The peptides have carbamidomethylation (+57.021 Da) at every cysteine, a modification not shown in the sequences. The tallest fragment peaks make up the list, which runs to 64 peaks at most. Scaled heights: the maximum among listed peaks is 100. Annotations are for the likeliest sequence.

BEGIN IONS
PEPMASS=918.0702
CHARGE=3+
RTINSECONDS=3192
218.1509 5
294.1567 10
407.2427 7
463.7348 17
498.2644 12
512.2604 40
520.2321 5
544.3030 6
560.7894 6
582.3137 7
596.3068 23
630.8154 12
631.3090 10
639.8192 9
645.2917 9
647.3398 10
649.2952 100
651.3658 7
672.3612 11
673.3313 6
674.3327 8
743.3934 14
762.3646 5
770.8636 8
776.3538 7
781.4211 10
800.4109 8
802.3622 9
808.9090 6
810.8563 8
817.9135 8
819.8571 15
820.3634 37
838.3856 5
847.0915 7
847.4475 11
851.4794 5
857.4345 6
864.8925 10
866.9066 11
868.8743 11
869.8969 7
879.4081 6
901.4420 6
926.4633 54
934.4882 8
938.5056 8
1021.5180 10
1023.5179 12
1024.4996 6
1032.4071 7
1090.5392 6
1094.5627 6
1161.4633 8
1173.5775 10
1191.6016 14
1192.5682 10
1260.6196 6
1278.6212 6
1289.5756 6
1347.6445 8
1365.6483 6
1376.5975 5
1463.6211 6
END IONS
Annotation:
y2 218.1509
y6 647.3398
y8 847.4475
y9 934.4882
y10 1021.5180
y14 1463.6211
y17²⁺ 864.8925
b3 294.1567
b4 407.2427
b5 544.3030
b6 672.3612
b7 743.3934
b8 800.4109
b9 857.4345
b13 1289.5756
b13²⁺ 645.2917
b14 1376.5975
y11-H2O 1090.5392
y12-NH3 1192.5682
y14-H3PO4 1365.6483
y21-NH3²⁺ 1032.4071
b10-H3PO4 926.4633
b10-H3PO4²⁺ 463.7348
b11-H3PO4 1023.5179
b11-H3PO4²⁺ 512.2604
b12-H3PO4²⁺ 560.7894
b13-H3PO4 1191.6016
b13-H3PO4²⁺ 596.3068
b14-H3PO4 1278.6212
b14-H3PO4²⁺ 639.8192
Proposed peptides:
1. GVHIHQAGGS(ph)PPASS(ph)TSSSSLTNDVAK - leaning
2. GVHIHQAGGS(ph)PPASSTS(ph)SSSLTNDVAK - doubtful
3. GVHIHQAGGS(ph)PPAS(ph)STSSSSLTNDVAK - doubtful
Protein: Regulatory-associated protein of mTOR (RPTOR, Q8N122)
Taxon: Homo sapiens
Precursor neutral mass: 2751.189 Da

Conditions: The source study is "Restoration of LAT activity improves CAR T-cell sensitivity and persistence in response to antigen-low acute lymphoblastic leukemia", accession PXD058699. This sample is of Homo sapiens origin. Sample details: strain: Jurkat (CD22BBz CAR clone) co-incubated with NALM6; material: cells; time: 15 min co-incubation; extract: phosphopeptides (TiO2 and Fe-NTA enrichment); fraction: high pH fraction 6. The digest was prepared with trypsin. The mass spectrometer used was Q Exactive HF-X, with HCD as the fragmentation method.